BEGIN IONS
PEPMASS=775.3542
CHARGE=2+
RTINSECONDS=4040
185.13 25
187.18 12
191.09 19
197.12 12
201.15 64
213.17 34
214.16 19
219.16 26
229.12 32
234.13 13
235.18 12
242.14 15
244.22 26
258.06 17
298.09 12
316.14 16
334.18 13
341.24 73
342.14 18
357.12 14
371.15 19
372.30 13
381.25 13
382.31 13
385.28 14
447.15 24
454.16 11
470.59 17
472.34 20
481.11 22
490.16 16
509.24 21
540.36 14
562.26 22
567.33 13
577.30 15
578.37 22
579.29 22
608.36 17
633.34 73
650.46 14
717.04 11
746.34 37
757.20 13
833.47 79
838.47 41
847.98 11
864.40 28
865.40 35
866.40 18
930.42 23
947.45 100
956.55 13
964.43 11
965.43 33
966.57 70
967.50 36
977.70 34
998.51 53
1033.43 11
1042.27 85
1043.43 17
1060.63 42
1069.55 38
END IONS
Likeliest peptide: FAFDAC(+57.02)N(+0.98)DVPAPPK (confidence 95%)
Modified residues: carbamidomethylation on C6 and deamidation on N7
Molecular formula: C70H100N16O22S
Matched intensity: 23%
Bond coverage: 8 of 13
Order not fixed by the main ion series: F1-A2, F3-D4, N7-D8, P10-A11, P13-K14
Annotation:
- 244.22: y2 +PK
- 341.24: y3 +P
- 509.24: y5 +PA
- 608.36: y6 +V
- 838.47: y8 +N(+0.98)D
- 998.51: y9 +C(+57.02)
- 1069.55: y10 +A
- 219.16: b2 +FA
- 481.11: b4 +FD
- 201.15: b2-H2O
- 191.09: a2

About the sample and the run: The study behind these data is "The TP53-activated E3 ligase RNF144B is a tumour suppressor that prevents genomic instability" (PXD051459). Biological source: Mus musculus. The sample: material: oncogene-expressing (E1A, HRas G12V) mouse embryonic fibroblasts; genotype: control shRNA (Renilla); medium: DMEM with 10% FBS. Digest: trypsin. Spectra were acquired by HCD fragmentation; the instrument was Orbitrap Eclipse. Low-resolution MS/MS; allow 0.5 m/z on fragment masses.